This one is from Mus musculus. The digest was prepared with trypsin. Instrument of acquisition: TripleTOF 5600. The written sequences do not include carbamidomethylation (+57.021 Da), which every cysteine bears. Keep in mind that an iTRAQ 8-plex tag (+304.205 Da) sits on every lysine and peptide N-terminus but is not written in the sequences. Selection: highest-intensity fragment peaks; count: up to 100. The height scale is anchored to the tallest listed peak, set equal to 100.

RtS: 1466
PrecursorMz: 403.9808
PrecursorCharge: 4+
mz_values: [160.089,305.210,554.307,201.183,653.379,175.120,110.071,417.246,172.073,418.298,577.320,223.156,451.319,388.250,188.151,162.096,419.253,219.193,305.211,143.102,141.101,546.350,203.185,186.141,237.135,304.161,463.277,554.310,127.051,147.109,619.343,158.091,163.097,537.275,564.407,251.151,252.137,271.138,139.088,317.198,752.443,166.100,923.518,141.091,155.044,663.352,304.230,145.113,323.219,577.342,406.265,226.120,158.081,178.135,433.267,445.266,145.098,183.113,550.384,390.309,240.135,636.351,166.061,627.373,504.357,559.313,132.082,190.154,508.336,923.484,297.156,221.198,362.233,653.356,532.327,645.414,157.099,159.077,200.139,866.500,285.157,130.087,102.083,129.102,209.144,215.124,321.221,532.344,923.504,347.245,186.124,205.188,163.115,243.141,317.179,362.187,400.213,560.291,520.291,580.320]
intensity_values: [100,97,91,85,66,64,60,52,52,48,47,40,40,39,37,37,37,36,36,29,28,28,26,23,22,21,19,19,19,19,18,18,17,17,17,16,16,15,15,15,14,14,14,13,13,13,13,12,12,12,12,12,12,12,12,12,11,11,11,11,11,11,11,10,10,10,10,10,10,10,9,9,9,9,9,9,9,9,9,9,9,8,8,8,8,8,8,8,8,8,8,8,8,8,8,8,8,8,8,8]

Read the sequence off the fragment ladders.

The neutral mass of the precursor (m/z 403.9808, 4+) is 1611.894 Da.

y ions: C-terminus first, starting mass water plus a proton (19.018):
y1 175.120: +156.102 = R
y2 304.161: +129.041 = E
y3 417.246: +113.085 = L/I
y4 554.307: +137.061 = H
y5 653.379: +99.072 = V
y6 752.443: +99.064 = V
y7 866.500: +114.057 = N
y8 923.504: +57.004 = G
What remains between the final y ion and the whole peptide (MH+)? 689.40 = a gap, left open

b fragments, read from the N-terminus, starting with one proton (1.007):
b1 406.265: +405.258 = T with the terminal +304.21
b2 463.277: +57.012 = G
b3 577.320: +114.043 = N

From b 577.320, y 923.504 and the neutral mass: 113.08 = L/I

The peptide that matches is TGNLGNVVHIER, with a calculated mass of 1611.900 Da. The masses do not tell L from I, so that choice is not read from the ladders.

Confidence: 0.99
Peak annotations: immonium H 110.07, y1-NH3 158.09, y1 175.12, int. GNV 271.14, int. GNL 285.16, y2 304.16, cleaved tag 305.21, y3-NH3 400.21, b1 406.27, y3 417.25, b2-H2O 445.27, b2 463.28, y4-NH3 537.28, y4 554.31, b3-H2O 559.31, b3-NH3 560.29, b3 577.32, y5-NH3 636.35, y5 653.38, y6 752.44, y7 866.50, y8 923.50